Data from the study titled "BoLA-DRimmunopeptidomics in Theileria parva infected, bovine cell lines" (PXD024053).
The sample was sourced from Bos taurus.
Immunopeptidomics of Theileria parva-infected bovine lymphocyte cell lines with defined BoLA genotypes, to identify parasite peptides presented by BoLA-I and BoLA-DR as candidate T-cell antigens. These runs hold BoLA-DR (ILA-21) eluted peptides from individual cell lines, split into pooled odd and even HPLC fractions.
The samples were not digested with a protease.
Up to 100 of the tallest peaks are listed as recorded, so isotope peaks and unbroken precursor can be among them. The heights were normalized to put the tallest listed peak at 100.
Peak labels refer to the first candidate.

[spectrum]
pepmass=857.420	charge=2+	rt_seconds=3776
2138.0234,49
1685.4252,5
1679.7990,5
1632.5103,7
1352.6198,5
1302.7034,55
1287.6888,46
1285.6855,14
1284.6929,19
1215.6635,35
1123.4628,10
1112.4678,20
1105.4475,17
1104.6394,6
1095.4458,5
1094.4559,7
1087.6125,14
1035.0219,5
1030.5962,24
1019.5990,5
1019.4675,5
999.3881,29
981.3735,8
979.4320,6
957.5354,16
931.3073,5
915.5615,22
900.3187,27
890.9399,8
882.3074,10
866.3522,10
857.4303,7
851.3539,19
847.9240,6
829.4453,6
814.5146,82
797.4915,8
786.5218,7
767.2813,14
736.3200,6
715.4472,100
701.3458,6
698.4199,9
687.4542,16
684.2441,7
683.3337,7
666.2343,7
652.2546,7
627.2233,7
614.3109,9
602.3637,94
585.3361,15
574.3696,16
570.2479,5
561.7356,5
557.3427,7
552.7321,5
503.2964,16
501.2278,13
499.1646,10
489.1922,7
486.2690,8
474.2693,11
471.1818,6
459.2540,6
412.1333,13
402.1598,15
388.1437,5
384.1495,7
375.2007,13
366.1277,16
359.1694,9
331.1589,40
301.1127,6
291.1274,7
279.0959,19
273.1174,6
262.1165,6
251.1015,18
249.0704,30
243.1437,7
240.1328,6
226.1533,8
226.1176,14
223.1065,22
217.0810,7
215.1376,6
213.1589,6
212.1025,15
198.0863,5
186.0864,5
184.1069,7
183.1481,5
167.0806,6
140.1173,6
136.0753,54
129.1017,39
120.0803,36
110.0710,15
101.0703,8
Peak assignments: y(2)+ (249.0704), y(3)+ (412.1333), y(4)+ (499.1646), y(5)+ (627.2233), y(6)+ (684.2441), y(8)+ (900.3187), y(9)+ (999.3881), y(10)+ (1112.4678), b(2)+ (243.1437), b(4)+ (503.2964), b(5)+ (602.3637), b(6)+ (715.4472), b(7)+ (814.5146), b(8)+ (915.5615), b(9)+ (1030.5962), b(10)+ (1087.6125), b(11)+ (1215.6635), b(12)+ (1302.7034), y(6)-H2O+ (666.2343), y(8)-H2O+ (882.3074), y(9)-H2O+ (981.3735), y(10)-H2O+ (1094.4559), y(10)-NH3+ (1095.4458), b(2)-NH3+ (226.1176), b(4)-NH3+ (486.2690), b(5)-NH3+ (585.3361), b(6)-NH3+ (698.4199), b(7)-NH3+ (797.4915), b(12)-H2O+ (1284.6929), a(5)+ (574.3696), a(6)+ (687.4542), a(7)+ (786.5218), int GQ (186.0864), int LV (213.1589), int TD (217.0810), int SY-CO (223.1065), int SY (251.1015), int NF (262.1165), int GQS (273.1174), int YD (279.0959), int DGQ (301.1127), int SYD (366.1277), int NFL (375.2007), int DGQS (388.1437), int TDGQ (402.1598), int NFLV (474.2693), immonium Q (101.0703), immonium F (120.0803), immonium Y (136.0753), b(12)-H2O+ isotope (1285.6855)
Sequences that fit: {"KNFLVIVTDGQSYDD": 0.99}
Elemental formula: C76H116N18O27; Monoisotopic mass: 1712.8257 Da; Intensity explained: 65%; Bond coverage: 11 of 14; Source protein: Cochlin (COCH, Q5EA64); Protein positions: 467-481; Species: Bos taurus